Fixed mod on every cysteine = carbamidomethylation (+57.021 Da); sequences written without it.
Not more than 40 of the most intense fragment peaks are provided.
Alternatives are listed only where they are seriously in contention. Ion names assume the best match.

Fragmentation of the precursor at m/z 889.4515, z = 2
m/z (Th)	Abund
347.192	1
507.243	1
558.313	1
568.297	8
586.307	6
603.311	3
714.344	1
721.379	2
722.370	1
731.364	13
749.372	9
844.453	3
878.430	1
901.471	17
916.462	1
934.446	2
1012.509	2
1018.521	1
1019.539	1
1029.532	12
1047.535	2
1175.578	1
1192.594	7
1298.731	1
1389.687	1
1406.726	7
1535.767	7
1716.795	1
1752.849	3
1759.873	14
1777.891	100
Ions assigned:
  347.192 y3
  507.243 EK[hydroxyisobutyryl]Y internal
  558.313 a4
  568.297 b4-H2O
  586.307 b4
  603.311 y5
  714.344 y6-NH3
  721.379 a5
  731.364 y6
  749.372 b5
  844.453 y7
  901.471 y8
  934.446 b7
  1012.509 y9-NH3
  1019.539 a8
  1029.532 y9
  1047.535 b8
  1192.594 y10
  1389.687 y11-NH3
  1406.726 y11
  1535.767 y12
  1777.891 precursor
Assignment: ELEK[hydroxyisobutyryl]YQGLQQQEAK
Estimated probability: 0.90
Mods: hydroxyisobutyrylation on K4; Formula: C77H124N20O28; Theoretical neutral mass: 1776.8894 Da; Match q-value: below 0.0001; Protein's organism: Mus musculus; Order not shown by the fragments: E1-L2, E12-K14

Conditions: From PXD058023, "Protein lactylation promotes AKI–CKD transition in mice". The sample analysed here came from Mus musculus. Experimental condition: material: kidney. The proteins underwent trypsin digestion. Instrument of acquisition: timsTOF Pro. Note that fragments of known charge are reported as if singly charged.